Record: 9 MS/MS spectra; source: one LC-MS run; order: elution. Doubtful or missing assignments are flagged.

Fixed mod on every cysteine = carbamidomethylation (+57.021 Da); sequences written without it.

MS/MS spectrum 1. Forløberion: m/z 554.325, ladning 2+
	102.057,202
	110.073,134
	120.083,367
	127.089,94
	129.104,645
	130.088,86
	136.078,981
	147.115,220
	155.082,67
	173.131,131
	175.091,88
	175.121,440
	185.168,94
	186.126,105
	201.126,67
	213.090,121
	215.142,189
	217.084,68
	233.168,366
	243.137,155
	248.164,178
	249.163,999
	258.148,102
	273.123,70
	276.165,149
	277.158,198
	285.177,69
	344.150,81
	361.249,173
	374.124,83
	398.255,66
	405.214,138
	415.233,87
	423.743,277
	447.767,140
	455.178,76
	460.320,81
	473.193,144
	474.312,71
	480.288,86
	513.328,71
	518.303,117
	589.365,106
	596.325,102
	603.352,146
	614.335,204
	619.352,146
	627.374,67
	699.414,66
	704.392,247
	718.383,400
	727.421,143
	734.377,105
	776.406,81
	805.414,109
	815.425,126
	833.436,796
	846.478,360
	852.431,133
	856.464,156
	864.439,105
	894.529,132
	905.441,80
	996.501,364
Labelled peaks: 102.057 -> imm E | 120.083 -> imm F | 175.121 -> y1 | 233.168 -> a2 | 344.150 -> int DEV | 415.233 -> y7-NH3++ | 423.743 -> y7++ | 474.312 -> y4 | 480.288 -> y8++ | 603.352 -> y5 | 718.383 -> y6 | 846.478 -> y7
Best hit: FLKDEVSIR via the M+1 peak
Reliability: confident
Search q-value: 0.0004

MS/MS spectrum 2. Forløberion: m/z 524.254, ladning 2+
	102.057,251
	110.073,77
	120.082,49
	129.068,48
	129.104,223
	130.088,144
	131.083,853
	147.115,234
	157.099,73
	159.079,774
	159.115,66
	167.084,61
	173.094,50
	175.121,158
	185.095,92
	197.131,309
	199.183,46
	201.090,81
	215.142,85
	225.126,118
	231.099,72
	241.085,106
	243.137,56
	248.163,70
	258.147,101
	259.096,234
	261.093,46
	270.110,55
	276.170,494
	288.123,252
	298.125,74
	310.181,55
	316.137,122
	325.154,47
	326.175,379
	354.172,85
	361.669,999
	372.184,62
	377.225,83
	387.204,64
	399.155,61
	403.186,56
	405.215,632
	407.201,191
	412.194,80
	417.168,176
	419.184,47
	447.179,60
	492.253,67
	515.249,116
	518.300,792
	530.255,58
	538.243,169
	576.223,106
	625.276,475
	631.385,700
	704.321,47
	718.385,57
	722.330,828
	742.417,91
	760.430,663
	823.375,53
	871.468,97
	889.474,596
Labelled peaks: 102.057 -> a1 | 129.104 -> y1-H2O | 130.088 -> y1-NH3 | 147.115 -> y1 | 215.142 -> a2 | 225.126 -> b2-H2O | 243.137 -> b2 | 258.147 -> y2-H2O | 298.125 -> int PSM-H2O | 316.137 -> int PSM | 326.175 -> b3 | 361.669 -> y6++ | 403.186 -> y7++ | 405.215 -> b4-H2O | 407.201 -> y3 | 447.179 -> int PSMM | 492.253 -> b5-H2O | 515.249 -> parent-H2O++ | 538.243 -> y4 | 576.223 -> int PSMME | 625.276 -> y5 | 704.321 -> y6-H2O | 722.330 -> y6
Best hit: EIT[-18.0106]PSMMEK
Reliability: tentative
Close rivals: E[-18.0106]ITPSMMEK, doubtful
Positional isomers that this scan does not fully resolve.

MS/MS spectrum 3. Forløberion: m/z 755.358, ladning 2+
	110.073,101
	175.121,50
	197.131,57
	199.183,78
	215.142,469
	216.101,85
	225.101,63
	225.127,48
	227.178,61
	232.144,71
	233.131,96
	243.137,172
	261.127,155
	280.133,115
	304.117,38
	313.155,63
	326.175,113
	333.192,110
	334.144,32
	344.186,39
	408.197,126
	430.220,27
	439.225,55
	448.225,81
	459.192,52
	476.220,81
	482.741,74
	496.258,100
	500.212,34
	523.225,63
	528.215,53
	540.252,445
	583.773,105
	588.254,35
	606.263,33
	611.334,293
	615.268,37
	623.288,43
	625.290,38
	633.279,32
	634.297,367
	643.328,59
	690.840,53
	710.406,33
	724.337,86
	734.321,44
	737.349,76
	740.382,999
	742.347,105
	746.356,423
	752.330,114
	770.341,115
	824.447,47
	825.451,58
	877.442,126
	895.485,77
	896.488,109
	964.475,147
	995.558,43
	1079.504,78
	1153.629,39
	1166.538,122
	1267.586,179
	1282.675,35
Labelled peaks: 110.073 -> imm H | 175.121 -> y1 | 215.142 -> a2 | 225.101 -> int SH | 225.127 -> b2-H2O | 232.144 -> y2 | 243.137 -> b2 | 304.117 -> int TSD | 326.175 -> b3-H2O | 333.192 -> y3 | 344.186 -> b3 | 408.197 -> int PFY | 430.220 -> y7-H2O++ | 439.225 -> y7++ | 482.741 -> y8++ | 496.258 -> y4 | 540.252 -> y9++ | 583.773 -> y10++ | 615.268 -> b6-H2O | 625.290 -> y11-H2O++ | 633.279 -> b6 | 634.297 -> y11++ | 643.328 -> y5 | 690.840 -> y12++ | 740.382 -> y6 | 742.347 -> a7 | 746.356 -> parent-H2O++ | 752.330 -> b7-H2O | 770.341 -> b7 | 877.442 -> y7 | 964.475 -> y8 | 1079.504 -> y9 | 1166.538 -> y10 | 1267.586 -> y11
Best hit: EITSDSHPFYTGR
Reliability: confident
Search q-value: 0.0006

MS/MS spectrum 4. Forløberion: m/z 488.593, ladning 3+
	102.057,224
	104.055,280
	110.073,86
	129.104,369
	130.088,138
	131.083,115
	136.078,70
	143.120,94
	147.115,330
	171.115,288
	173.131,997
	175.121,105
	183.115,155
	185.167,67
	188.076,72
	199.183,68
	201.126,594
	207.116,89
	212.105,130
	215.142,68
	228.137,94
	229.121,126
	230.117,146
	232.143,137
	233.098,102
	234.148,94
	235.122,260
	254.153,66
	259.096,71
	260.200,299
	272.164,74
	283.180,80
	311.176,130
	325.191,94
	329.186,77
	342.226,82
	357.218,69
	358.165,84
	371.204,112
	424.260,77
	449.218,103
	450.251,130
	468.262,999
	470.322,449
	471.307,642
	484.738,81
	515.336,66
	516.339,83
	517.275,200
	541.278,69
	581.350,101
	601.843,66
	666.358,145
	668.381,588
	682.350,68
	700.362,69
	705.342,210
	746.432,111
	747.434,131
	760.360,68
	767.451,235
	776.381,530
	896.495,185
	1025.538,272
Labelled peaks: 104.055 -> imm M | 130.088 -> y1-NH3 | 147.115 -> y1 | 233.098 -> a2 | 260.200 -> y2 | 601.843 -> y10++ | 666.358 -> y11++
Best hit: MENEKIESLEIK via the M+1 peak
Reliability: tentative

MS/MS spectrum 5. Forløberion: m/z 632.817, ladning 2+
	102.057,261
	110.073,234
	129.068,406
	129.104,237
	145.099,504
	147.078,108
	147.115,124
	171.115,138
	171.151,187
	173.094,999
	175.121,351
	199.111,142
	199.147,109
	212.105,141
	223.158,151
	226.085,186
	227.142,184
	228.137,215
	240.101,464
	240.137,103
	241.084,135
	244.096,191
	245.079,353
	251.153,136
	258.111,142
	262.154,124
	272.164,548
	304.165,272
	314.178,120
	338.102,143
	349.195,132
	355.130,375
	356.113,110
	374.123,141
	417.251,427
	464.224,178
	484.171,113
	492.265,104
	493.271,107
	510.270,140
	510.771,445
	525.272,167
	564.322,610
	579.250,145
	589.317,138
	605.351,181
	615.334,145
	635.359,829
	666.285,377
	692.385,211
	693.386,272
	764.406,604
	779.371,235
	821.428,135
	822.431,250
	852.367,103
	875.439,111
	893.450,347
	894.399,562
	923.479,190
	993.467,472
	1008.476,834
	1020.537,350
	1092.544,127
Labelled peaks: 129.104 -> y1-H2O | 145.099 -> a2 | 147.115 -> y1 | 173.094 -> b2 | 272.164 -> b3 | 314.178 -> int VVD | 349.195 -> y3 | 464.224 -> y4 | 579.250 -> y5 | 666.285 -> y6 | 779.371 -> y7 | 894.399 -> y8 | 993.467 -> y9 | 1092.544 -> y10
Best hit: TAVVDISN[+0.9840]DAMK
Reliability: confident
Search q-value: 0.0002

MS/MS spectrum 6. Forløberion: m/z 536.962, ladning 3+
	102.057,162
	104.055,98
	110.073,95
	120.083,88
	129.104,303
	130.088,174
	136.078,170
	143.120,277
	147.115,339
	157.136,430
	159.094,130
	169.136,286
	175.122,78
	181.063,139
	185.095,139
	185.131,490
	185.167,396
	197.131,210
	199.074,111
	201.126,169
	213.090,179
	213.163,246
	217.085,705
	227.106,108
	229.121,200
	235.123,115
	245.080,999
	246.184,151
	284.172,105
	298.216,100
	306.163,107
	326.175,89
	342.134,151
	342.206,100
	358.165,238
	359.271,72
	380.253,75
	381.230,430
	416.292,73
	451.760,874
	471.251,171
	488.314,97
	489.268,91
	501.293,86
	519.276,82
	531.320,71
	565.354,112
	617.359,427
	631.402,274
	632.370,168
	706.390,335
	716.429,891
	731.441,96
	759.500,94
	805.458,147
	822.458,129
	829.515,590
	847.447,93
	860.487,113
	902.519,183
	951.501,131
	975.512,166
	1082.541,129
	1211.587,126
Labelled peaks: 102.057 -> imm E | 104.055 -> imm M | 110.073 -> imm H | 129.104 -> y1-H2O | 130.088 -> y1-NH3 | 147.115 -> y1 | 157.136 -> a2 | 185.131 -> b2 | 284.172 -> y2 | 298.216 -> b3 | 306.163 -> int APH | 342.206 -> int LVE | 381.230 -> y3 | 565.354 -> y5 | 822.458 -> y7 | 951.501 -> y8 | 1082.541 -> y9 | 1211.587 -> y10
Best hit: IALVEMEEQIAPHK via the M+1 peak
Reliability: confident
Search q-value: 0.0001

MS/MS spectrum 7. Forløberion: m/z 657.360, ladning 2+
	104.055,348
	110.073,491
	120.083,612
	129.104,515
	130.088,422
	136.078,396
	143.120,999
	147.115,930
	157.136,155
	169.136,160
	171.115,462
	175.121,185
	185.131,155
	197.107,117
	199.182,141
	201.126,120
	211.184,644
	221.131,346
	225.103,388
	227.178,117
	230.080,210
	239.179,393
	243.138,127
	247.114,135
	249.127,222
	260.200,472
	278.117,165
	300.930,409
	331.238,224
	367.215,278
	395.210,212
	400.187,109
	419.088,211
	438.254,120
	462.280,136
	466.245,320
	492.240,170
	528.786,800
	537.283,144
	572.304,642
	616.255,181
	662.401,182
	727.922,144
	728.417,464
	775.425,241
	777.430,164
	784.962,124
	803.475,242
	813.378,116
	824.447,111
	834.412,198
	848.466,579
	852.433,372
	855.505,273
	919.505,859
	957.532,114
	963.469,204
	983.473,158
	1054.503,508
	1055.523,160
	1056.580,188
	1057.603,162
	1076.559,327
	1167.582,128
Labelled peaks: 104.055 -> imm M | 110.073 -> imm H | 129.104 -> y1-H2O | 130.088 -> y1-NH3 | 143.120 -> a2 | 147.115 -> y1 | 157.136 -> int AI-CO | 171.115 -> b2 | 185.131 -> int AI | 197.107 -> int SH-CO | 201.126 -> int IS | 225.103 -> int SH | 260.200 -> y2 | 331.238 -> y3 | 367.215 -> a4 | 395.210 -> b4 | 438.254 -> a5 | 462.280 -> y4 | 466.245 -> b5 | 492.240 -> b10++ | 528.786 -> y10++ | 537.283 -> b6 | 572.304 -> y11++ | 662.401 -> y6 | 777.430 -> y7 | 834.412 -> b9-H2O | 848.466 -> y8 | 852.433 -> b9 | 919.505 -> y9 | 983.473 -> b10 | 1054.503 -> b11
Best hit: GISHAADSLMAIK
Reliability: confident
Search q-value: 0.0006

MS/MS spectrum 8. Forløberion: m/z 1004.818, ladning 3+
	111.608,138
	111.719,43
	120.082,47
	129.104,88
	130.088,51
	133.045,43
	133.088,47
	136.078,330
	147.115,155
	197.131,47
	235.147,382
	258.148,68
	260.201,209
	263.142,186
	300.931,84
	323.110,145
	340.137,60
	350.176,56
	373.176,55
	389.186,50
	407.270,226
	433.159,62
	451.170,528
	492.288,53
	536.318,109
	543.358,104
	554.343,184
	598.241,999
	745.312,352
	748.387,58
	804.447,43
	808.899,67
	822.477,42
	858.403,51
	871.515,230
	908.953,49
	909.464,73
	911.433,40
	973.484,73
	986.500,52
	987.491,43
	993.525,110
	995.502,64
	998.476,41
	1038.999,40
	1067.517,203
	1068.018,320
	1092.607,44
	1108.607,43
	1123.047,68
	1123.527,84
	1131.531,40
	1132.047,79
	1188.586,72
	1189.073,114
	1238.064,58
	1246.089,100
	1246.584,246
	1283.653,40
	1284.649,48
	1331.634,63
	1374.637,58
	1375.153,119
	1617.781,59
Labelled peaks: 120.082 -> imm F | 129.104 -> y1-H2O | 130.088 -> y1-NH3 | 136.078 -> imm Y | 147.115 -> y1 | 235.147 -> a2 | 258.148 -> int SGI | 260.201 -> y2 | 263.142 -> b2 | 350.176 -> b3 | 373.176 -> int SGID | 389.186 -> b4-H2O | 536.318 -> y4 | 748.387 -> y6 | 808.899 -> y13++ | 908.953 -> y15++ | 973.484 -> y16++ | 998.476 -> parent-NH3+++ | 1038.999 -> y17++ | 1067.517 -> y18++ | 1068.018 -> y18++ M+1 | 1123.047 -> y19-NH3++ | 1123.527 -> b20-NH3++ | 1131.531 -> y19++ | 1132.047 -> b20++ | 1188.586 -> y20++ | 1238.064 -> b22++ | 1246.089 -> y21++ | 1246.584 -> y21++ M+1 | 1283.653 -> y10 | 1284.649 -> y10 M+1 | 1374.637 -> y24++
Best hit: VYSGIDNQGMESIAFDFMTRPDFELK via the M+2 peak
Reliability: tentative
Close rivals: VYSGIDN[+0.9840]QGMESIAFDFMTRPDFELK via the M+1 peak, tentative; VYSGIDNQ[+0.9840]GMESIAFDFMTRPDFELK via the M+1 peak, doubtful
Either deamidation, or the instrument picked a heavier isotope.

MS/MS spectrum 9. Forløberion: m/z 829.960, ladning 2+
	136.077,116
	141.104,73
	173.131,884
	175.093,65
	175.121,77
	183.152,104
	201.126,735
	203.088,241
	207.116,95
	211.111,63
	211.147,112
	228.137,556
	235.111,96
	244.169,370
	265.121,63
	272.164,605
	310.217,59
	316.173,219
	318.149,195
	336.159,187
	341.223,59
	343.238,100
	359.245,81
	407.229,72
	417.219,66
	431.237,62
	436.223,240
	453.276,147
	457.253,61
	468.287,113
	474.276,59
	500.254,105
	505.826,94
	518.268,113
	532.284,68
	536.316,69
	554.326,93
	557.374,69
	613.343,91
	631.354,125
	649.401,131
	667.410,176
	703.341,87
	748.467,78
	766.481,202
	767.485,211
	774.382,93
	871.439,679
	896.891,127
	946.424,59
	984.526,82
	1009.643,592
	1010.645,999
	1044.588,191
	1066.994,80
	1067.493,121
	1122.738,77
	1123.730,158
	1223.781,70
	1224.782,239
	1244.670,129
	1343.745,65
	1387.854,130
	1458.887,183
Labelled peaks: 136.077 -> imm Y | 175.093 -> a2 | 203.088 -> b2 | 316.173 -> b3 | 457.253 -> y3 | 474.276 -> y7++ | 1044.588 -> y8 | 1244.670 -> y10 | 1343.745 -> y11
Best hit: MAIVAEPLYTLFYK
Reliability: tentative

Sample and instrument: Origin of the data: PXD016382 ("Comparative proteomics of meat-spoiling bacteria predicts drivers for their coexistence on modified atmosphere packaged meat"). Conditions of this sample: material: bacterial cells; medium: meat simulation medium; time: exponential growth phase. The proteins had been digested by trypsin. MS2 spectra: HCD, acquired on Q Exactive HF-X.